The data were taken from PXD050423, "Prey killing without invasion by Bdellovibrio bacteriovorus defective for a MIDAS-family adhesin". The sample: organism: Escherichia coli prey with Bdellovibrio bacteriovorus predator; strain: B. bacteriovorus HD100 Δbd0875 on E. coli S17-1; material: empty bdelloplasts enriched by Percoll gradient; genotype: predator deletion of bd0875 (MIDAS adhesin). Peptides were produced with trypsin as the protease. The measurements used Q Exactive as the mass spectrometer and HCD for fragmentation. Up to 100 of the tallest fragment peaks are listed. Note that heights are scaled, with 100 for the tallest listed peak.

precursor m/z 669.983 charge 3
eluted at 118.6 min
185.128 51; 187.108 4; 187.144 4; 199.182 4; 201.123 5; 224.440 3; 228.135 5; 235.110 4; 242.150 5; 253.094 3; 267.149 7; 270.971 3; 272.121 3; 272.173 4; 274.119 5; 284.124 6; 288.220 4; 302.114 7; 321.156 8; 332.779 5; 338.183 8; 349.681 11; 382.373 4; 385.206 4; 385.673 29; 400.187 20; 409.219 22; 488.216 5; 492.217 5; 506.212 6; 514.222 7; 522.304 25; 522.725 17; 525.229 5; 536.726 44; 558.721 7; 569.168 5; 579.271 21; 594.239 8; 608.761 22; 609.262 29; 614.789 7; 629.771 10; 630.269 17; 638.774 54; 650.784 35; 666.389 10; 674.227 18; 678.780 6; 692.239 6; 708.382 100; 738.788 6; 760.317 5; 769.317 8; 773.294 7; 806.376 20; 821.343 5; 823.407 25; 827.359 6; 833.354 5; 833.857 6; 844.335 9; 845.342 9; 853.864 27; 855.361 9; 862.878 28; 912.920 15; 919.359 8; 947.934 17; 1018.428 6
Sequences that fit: {"LAVGLYDGMNLDWLAYR, carrying a calcium ion in place of two protons (+37.947 Da) at an undetermined site": 0.90}
Precursor neutral mass: 2006.927 Da
Peak annotations:
* 185.128 = b2
* 228.135 = internal AVG
* 321.156 = y2-NH3
* 338.183 = y2
* 409.219 = y3
* 522.304 = y4
* 708.382 = y5
* 769.317 = y12-NH3(2+)
* 806.376 = y6-NH3
* 823.407 = y6
* 827.359 = b8
* 853.864 = y14-H2O(2+)
* 862.878 = y14(2+)
* 947.934 = y16(2+)